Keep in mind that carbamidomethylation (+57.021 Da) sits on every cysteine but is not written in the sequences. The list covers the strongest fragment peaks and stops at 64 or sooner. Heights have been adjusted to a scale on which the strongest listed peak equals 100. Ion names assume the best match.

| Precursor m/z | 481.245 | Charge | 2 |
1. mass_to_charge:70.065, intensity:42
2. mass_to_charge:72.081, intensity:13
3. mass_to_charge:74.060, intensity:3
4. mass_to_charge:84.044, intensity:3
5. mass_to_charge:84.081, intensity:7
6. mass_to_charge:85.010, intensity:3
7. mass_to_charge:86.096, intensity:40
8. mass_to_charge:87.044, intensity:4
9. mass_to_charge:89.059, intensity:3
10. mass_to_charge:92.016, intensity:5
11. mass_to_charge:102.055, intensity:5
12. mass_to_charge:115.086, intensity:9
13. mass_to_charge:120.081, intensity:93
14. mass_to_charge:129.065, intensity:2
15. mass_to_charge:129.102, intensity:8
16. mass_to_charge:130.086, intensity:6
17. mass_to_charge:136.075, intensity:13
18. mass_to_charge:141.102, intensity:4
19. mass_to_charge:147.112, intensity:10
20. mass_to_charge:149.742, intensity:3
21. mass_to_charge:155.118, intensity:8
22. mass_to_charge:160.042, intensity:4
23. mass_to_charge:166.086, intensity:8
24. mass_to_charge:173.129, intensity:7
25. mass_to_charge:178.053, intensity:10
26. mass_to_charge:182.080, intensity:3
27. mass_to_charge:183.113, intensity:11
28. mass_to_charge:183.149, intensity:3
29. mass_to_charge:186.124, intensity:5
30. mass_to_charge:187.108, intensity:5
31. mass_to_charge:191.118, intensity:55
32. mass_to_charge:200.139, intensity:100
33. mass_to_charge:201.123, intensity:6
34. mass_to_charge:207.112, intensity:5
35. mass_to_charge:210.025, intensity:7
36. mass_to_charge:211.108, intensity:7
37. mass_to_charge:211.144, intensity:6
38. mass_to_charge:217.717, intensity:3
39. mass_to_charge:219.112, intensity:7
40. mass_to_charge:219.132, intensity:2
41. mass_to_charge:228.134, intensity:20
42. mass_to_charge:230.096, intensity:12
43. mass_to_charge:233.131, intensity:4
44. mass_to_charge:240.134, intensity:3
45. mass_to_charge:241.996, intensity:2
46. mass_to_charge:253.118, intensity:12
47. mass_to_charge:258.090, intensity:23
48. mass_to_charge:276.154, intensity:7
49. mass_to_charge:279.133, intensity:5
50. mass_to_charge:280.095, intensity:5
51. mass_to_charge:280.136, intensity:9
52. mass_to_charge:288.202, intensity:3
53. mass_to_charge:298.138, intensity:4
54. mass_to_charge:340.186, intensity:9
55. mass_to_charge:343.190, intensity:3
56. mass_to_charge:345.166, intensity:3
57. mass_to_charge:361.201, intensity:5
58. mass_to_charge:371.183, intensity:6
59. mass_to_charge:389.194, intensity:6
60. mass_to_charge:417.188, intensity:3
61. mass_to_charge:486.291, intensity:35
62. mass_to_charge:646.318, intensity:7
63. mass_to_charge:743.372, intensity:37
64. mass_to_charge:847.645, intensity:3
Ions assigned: 120.081 = imm(F), 191.118 = a(2), 70.065 = imm(P), 86.096 = imm(L/I), 743.372 = y(6), 486.291 = y(4), 258.090 = internal PC, 230.096 = internal PC-CO, 147.112 = y(1), 340.186 = internal PLE, 129.102 = y(1)-H2O, 276.154 = y(2), 84.081 = imm(K-NH3), 219.112 = b(2), 646.318 = y(5), 211.144 = internal PL, 130.086 = y(1)-NH3, 102.055 = imm(E), 84.044 = imm(E-H2O), 183.149 = internal PL-CO
Shortlist: {"AFPCPLEK": 0.95}
Formula: C44H68N10O12S | Matched intensity: 54% | Backbone bonds with an ion: 5 of 7 | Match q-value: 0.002 | Protein: Actin-related protein T2 (Actrt2, Q9D9L5) | Protein's organism: Mus musculus | Measured neutral mass: 960.475 Da | Stretches of unproven order: A1-F2, P5-L6

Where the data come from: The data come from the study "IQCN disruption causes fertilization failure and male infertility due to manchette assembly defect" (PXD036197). This one is from Mus musculus. Protein digestion was performed with trypsin. Instrument for these spectra: Q Exactive HF. These are deconvoluted peaks, so an ion of higher charge, the precursor included, can appear at its 1+ m/z.